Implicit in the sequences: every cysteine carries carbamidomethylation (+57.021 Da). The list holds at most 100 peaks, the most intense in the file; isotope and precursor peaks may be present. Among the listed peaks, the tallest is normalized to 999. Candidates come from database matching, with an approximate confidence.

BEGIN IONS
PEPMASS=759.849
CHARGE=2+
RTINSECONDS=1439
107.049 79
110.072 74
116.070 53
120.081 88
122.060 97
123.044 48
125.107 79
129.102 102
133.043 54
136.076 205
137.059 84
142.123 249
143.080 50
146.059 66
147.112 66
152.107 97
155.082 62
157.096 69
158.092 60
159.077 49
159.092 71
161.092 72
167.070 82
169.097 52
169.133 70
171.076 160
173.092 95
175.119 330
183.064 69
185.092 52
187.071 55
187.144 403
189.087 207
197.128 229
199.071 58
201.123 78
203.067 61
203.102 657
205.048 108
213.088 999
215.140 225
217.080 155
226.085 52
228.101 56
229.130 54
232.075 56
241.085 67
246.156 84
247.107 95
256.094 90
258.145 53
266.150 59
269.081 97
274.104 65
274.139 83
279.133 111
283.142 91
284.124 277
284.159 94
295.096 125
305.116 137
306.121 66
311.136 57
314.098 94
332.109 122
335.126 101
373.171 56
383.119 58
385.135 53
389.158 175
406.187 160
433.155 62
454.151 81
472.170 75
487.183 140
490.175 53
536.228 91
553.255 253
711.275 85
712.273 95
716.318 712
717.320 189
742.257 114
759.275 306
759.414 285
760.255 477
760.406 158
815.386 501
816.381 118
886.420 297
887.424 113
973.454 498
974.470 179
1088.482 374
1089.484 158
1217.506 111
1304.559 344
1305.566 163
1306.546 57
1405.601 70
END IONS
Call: LTSEDSAVYFCAR
Posterior probability: 99%
PTMs: only the fixed ones; Calculated monoisotopic mass: 1517.6820 Da; Explained intensity: 50%; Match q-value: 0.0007; Residues whose order the peaks leave open: S3-E4
Annotated peaks: 120.081 is imm. F; 133.043 is imm. C(cam); 136.076 is imm. Y; 158.092 is y1-NH3; 159.077 is internal-SA; 161.092 is internal-TS-CO; 171.076 is internal-TS-H2O; 175.119 is y1; 187.144 is a2; 189.087 is internal-TS; 197.128 is b2-H2O; 199.071 is internal-SE-H2O; 203.067 is internal-DS; 215.140 is b2; 217.080 is internal-SE; 229.130 is y2-NH3; 232.075 is internal-CA; 246.156 is y2; 256.094 is internal-DSA-H2O; 258.145 is internal-SAV; 274.104 is internal-DSA; 283.142 is internal-YF-CO; 284.159 is b3-H2O; 311.136 is internal-YF; 314.098 is internal-SED-H2O; 332.109 is internal-SED; 373.171 is internal-DSAV; 389.158 is y3-NH3; 406.187 is y3; 433.155 is internal-TSED; 536.228 is y4-NH3; 553.255 is y4; 716.318 is y5; 717.320 is y5 M+1; 815.386 is y6; 886.420 is y7; 887.424 is y7 M+1; 973.454 is y8; 1088.482 is y9; 1089.484 is y9 M+1; 1304.559 is y11; 1305.566 is y11 M+1; 1405.601 is y12

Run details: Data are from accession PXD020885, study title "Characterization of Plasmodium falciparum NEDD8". Organism(s): Saccharomyces cerevisiae. Sample conditions: strain: BY4741; material: anti-HA immunoprecipitate of cell lysate; genotype: wild type; treatment: anti-HA immunoprecipitation; medium: YPD; extract: in-gel tryptic digest. Protein digestion was performed with trypsin. Mass spectrometer: Q Exactive HF. Fragmentation method: HCD.